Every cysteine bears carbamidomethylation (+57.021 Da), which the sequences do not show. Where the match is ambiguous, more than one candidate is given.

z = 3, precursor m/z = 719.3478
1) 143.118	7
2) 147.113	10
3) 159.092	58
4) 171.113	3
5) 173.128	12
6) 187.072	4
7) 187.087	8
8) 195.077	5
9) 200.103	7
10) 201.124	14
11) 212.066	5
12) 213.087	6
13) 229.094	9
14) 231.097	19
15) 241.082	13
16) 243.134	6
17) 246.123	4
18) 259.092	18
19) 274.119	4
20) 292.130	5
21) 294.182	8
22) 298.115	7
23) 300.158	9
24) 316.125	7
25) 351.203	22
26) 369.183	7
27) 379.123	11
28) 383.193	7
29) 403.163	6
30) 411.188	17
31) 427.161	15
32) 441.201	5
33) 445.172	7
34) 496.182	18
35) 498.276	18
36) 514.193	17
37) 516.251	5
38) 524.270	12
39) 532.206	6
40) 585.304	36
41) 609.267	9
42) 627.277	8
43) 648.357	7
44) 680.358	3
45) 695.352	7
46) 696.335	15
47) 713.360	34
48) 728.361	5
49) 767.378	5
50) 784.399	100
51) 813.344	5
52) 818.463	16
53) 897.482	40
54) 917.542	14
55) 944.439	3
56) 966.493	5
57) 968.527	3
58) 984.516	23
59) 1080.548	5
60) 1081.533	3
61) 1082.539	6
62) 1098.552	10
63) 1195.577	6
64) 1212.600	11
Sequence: EEWSLEGLNNSLAQSFGFK (99%)
Mass error: -0.3 ppm
Matched intensity: 78%
Cleavages seen: 14 of 18
Protein: Protein translocase subunit SecA (secA, Q6MR29)
Observed mass: 2155.022 Da
Fragment matches:
* 147.113 = y1
* 294.182 = y2
* 351.203 = y3
* 498.276 = y4
* 585.304 = y5
* 713.360 = y6
* 784.399 = y7
* 897.482 = y8
* 984.516 = y9
* 1098.552 = y10
* 1212.600 = y11
* 259.092 = b2
* 445.172 = b3
* 532.206 = b4
* 944.439 = b8
* 695.352 = y6-H2O
* 696.335 = y6-NH3
* 767.378 = y7-NH3
* 1080.548 = y10-H2O
* 1081.533 = y10-NH3
* 1195.577 = y11-NH3
* 241.082 = b2-H2O
* 427.161 = b3-H2O
* 514.193 = b4-H2O
* 627.277 = b5-H2O
* 813.344 = b7-H2O
* 231.097 = a2
* 143.118 = internal GL-CO
* 171.113 = internal GL
* 173.128 = internal SL-CO
* 187.072 = internal EG
* 200.103 = internal AQ
* 201.124 = internal SL
* 229.094 = internal NN
* 243.134 = internal LE
* 246.123 = internal WS-CO
* 274.119 = internal WS
* 292.130 = internal SFG
* 298.115 = internal NNS-H2O
* 300.158 = internal LEG
* 316.125 = internal NNS
* 403.163 = internal EWS
* 159.092 = imm W

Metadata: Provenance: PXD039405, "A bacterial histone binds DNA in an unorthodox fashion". The sample: organism: Bdellovibrio bacteriovorus; material: cells; extract: whole cell extract; method: Q Exactive, HCD, 120 min gradient. The protein sample was treated with trypsin for digestion. Peptides were fragmented with HCD.